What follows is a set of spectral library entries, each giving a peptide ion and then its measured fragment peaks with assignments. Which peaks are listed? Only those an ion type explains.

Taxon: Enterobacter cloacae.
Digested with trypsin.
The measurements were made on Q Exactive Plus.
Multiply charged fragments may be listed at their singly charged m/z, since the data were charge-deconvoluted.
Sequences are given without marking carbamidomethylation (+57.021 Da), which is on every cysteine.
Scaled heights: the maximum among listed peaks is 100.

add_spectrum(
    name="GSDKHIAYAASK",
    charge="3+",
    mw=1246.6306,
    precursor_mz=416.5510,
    mz_values=np.array([110.072, 117.067, 129.103, 130.087, 136.076, 147.113, 234.146, 305.182, 305.669, 306.145, 376.220, 507.233, 525.244, 539.285, 610.320]),
    intensity_values=np.array([38, 12, 100, 29, 54, 29, 28, 14, 12, 14, 20, 60, 26, 30, 40]),
    ann=["immonium H", "a2", "y1-18", "y1-17", "immonium Y", "y1", "y2", "y3", "y6^2", "int. AYA", "y4", "b5-18", "b5", "y5", "y6"]
)
Certainty: 0.99